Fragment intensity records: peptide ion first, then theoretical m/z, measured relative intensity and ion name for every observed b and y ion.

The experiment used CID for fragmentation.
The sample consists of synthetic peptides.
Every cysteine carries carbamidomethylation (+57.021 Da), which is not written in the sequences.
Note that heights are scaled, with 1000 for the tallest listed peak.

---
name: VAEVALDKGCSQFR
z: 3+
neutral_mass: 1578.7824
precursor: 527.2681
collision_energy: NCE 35
masses: [171.1128, 175.1190, 225.6266, 269.1426, 300.1554, 322.1874, 349.1580, 377.6687, 399.2238, 413.7371, 442.2478, 450.2459, 470.2609, 499.2296, 522.2631, 537.2780, 565.7792, 583.3450, 591.2902, 629.8085, 640.8244, 697.3086, 698.3719, 703.3427, 705.3457, 740.8643, 754.3301, 826.4669, 882.4250, 883.4883, 997.4520, 1043.5190, 1110.5360, 1130.5510]
heights: [104, 2, 2, 5, 137, 10, 7, 8, 127, 6, 82, 17, 138, 291, 1, 48, 6, 52, 556, 5, 368, 20, 20, 3, 1000, 362, 22, 7, 3, 6, 1, 2, 1, 1]
label: ["b2", "y1", "y3++", "y4++", "b3", "y2", "y5++", "y6++", "b4", "b8++", "b9++", "y3", "b5", "y8++", "b10++", "y4", "b11++", "b6", "y10++", "b12++", "y11++", "y5", "b7", "b13++", "y12++", "y13++", "y6", "b8", "y7", "b9", "y8", "b10", "y9", "b11"]

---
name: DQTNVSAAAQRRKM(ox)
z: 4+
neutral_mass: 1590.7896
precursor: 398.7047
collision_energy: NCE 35
masses: [150.7546, 166.0532, 244.0928, 269.1536, 292.8326, 294.1482, 316.5116, 345.1405, 345.5223, 367.7081, 378.5451, 403.2267, 416.5594, 433.5569, 438.7452, 450.2420, 450.2493, 459.1834, 474.2638, 492.9282, 517.7798, 558.2518, 567.3140, 571.7811, 645.2839, 716.3210, 787.3581]
heights: [1, 13, 155, 6, 87, 10, 125, 12, 245, 28, 89, 24, 46, 6, 583, 1000, 1000, 211, 886, 103, 625, 209, 75, 3, 9, 5, 1]
label: ["y3+++", "y1", "b2", "y6+++", "y7+++", "y2", "y8+++", "b3", "y9+++", "y5++", "y10+++", "y6++", "y11+++", "b12+++", "y7++", "y12+++", "y3", "b4", "y8++", "y13+++", "y9++", "b5", "y10++", "b11++", "b6", "b7", "b8"]

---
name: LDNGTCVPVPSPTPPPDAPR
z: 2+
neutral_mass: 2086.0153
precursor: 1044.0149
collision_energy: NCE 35
masses: [343.1612, 343.2088, 400.1827, 458.2358, 501.2303, 555.2885, 566.2933, 652.3413, 661.2610, 664.3539, 713.8881, 749.3940, 760.3294, 793.9034, 844.4272, 850.4418, 857.3822, 872.9380, 929.9595, 947.4945, 956.4506, 987.4729, 1034.5265, 1053.5034, 1131.5793, 1140.5354, 1230.6477, 1237.5881, 1327.7004, 1338.6359, 1426.7689, 1435.6886, 1532.7413, 1586.7996, 1629.7941, 1687.8472, 1744.8210, 1744.8687, 1815.8582, 1912.9109]
heights: [59, 59, 1, 6, 7, 20, 3, 54, 15, 10, 20, 515, 126, 8, 11, 13, 13, 11, 62, 128, 293, 4, 70, 2, 828, 66, 21, 5, 1000, 262, 77, 7, 7, 26, 2, 3, 31, 31, 27, 6]
label: ["b3", "y3", "b4", "y4", "b5", "y5", "y11++", "y6", "b6", "y13++", "y14++", "y7", "b7", "y15++", "y16++", "y8", "b8", "y17++", "y18++", "y9", "b9", "y19++", "y10", "b10", "y11", "b11", "y12", "b12", "y13", "b13", "y14", "b14", "b15", "y15", "b16", "y16", "b17", "y17", "b18", "b19"]

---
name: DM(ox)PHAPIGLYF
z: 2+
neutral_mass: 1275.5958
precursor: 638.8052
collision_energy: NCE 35
masses: [263.0696, 284.6129, 329.1496, 333.1392, 360.1224, 418.1920, 442.2336, 459.2476, 474.7340, 497.1813, 499.2551, 507.7740, 556.2657, 568.2184, 581.2917, 612.3392, 665.2712, 709.3920, 778.3552, 780.4291, 835.3767, 917.4880, 948.4608, 1014.5407, 1111.5240, 1161.5762]
heights: [15, 7, 344, 2, 3, 5, 13, 5, 178, 15, 59, 13, 1000, 42, 15, 10, 5, 32, 99, 17, 35, 2, 814, 58, 75, 1]
label: ["b2", "b5++", "y2", "b6++", "b3", "b8++", "y3", "y8++", "b9++", "b4", "y4", "y9++", "b10++", "b5", "y10++", "y5", "b6", "y6", "b7", "y7", "b8", "y8", "b9", "y9", "b10", "y10"]

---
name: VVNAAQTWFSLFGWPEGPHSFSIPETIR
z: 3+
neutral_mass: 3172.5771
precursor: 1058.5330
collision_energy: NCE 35
masses: [308.1767, 313.1870, 384.2242, 389.2507, 408.2347, 455.2613, 518.2933, 525.2849, 583.3198, 593.8144, 615.3461, 642.3408, 670.8515, 684.3675, 728.4301, 735.3728, 783.8992, 815.4622, 870.4468, 876.9388, 905.4496, 962.5306, 978.9838, 1017.5153, 1035.5258, 1049.5626, 1079.0419, 1104.5472, 1106.5342, 1152.5760, 1186.6215, 1217.6313, 1223.5844, 1245.6157, 1280.1265, 1283.6743, 1296.1395, 1328.6528, 1340.6957, 1360.1688, 1364.6997, 1395.6874, 1421.7212, 1431.2059, 1443.6979, 1469.7383, 1488.2274, 1537.7616, 1566.7911, 1607.8005, 1704.8533, 1752.8704, 1809.8918, 1833.8959, 1890.9174, 1956.9603, 1987.9701]
heights: [1, 5, 13, 10, 3, 25, 8, 1, 25, 9, 133, 6, 100, 27, 14, 7, 1000, 38, 40, 245, 418, 28, 370, 47, 146, 30, 271, 18, 5, 421, 7, 38, 12, 344, 48, 12, 393, 7, 20, 310, 74, 199, 59, 67, 1, 5, 103, 3, 46, 151, 2, 3, 4, 8, 1, 1, 1]
label: ["y5++", "b3", "b4", "y3", "y7++", "b5", "y4", "y9++", "b6", "y10++", "y5", "y11++", "y12++", "b7", "y6", "y13++", "y14++", "y7", "b8", "y15++", "y16++", "y8", "y17++", "b9", "y18++", "y9", "y19++", "b10", "b20++", "y20++", "y10", "b11", "b22++", "y21++", "b23++", "y11", "y22++", "b24++", "y12", "y23++", "b12", "y24++", "b13", "y25++", "b26++", "y13", "y26++", "y27++", "y14", "b14", "b15", "y15", "y16", "b16", "b17", "y17", "b18"]

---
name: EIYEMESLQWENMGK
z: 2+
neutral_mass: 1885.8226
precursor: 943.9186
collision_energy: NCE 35
masses: [335.1747, 406.1973, 449.2177, 503.2448, 535.2399, 578.2603, 611.2820, 666.2803, 676.8023, 741.3236, 764.3396, 795.3229, 822.8553, 879.3973, 882.3550, 892.3982, 995.4390, 1005.4822, 1092.5143, 1123.4976, 1221.5569, 1309.5769, 1352.5973, 1438.6195, 1481.6399, 1552.6625, 1644.7032, 1683.7029, 1740.7244]
heights: [69, 31, 259, 13, 89, 336, 5, 110, 22, 29, 1000, 224, 355, 62, 166, 881, 311, 306, 695, 375, 451, 251, 276, 240, 139, 93, 40, 211, 39]
label: ["y3", "b3", "y4", "y8++", "b4", "y5", "y10++", "b5", "y11++", "y12++", "y6", "b6", "y13++", "y14++", "b7", "y7", "b8", "y8", "y9", "b9", "y10", "b10", "y11", "b11", "y12", "b12", "y13", "b13", "b14"]

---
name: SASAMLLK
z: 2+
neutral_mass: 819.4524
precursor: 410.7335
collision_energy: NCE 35
masses: [147.1128, 159.0764, 246.1084, 260.1969, 317.1456, 331.6989, 367.2175, 373.2809, 448.1860, 504.3214, 561.2701, 575.3585, 662.3906, 674.3542, 733.4277]
heights: [26, 259, 31, 23, 8, 32, 9, 18, 6, 46, 16, 79, 1000, 31, 12]
label: ["y1", "b2", "b3", "y2", "b4", "y6++", "y7++", "y3", "b5", "y4", "b6", "y5", "y6", "b7", "y7"]

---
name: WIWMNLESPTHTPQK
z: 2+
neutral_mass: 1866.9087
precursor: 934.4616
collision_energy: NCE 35
masses: [300.1707, 372.2242, 404.7192, 448.2352, 473.2718, 486.2500, 569.2986, 610.3307, 617.2905, 626.3200, 691.8403, 698.3293, 711.3784, 731.3334, 784.8799, 808.4312, 841.4219, 844.4174, 861.4089, 895.4632, 973.4600, 1024.5059, 1060.4921, 1137.5898, 1251.6328, 1258.5925, 1382.6732, 1395.6514, 1496.6991, 1568.7526, 1681.8367]
heights: [21, 221, 9, 11, 131, 172, 27, 43, 113, 97, 62, 45, 49, 63, 1000, 457, 116, 175, 114, 811, 109, 375, 119, 209, 329, 23, 229, 91, 275, 174, 4]
label: ["b2", "y3", "y7++", "y8++", "y4", "b3", "y10++", "y5", "b4", "y11++", "y12++", "b11++", "y6", "b5", "y13++", "y7", "y14++", "b6", "b14++", "y8", "b7", "y9", "b8", "y10", "y11", "b10", "y12", "b11", "b12", "y13", "y14"]

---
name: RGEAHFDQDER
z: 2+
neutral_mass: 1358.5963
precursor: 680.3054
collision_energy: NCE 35
masses: [276.1379, 304.1616, 343.1725, 405.1748, 407.1855, 414.2096, 419.1885, 471.2148, 509.2229, 528.7283, 547.2471, 551.2685, 573.7441, 593.2496, 602.2549, 662.2740, 698.3369, 809.3424, 813.3638, 946.4013, 1017.4385, 1056.4493, 1146.4811, 1185.4919, 1203.5026]
heights: [20, 798, 56, 17, 5, 10, 34, 9, 18, 29, 343, 34, 13, 41, 35, 340, 21, 25, 649, 3, 25, 1000, 34, 69, 51]
label: ["b5++", "y2", "b3", "y6++", "b7++", "b4", "y3", "b8++", "y8++", "b9++", "y4", "b5", "y9++", "b10++", "y10++", "y5", "b6", "y6", "b7", "y7", "y8", "b9", "y9", "b10", "y10"]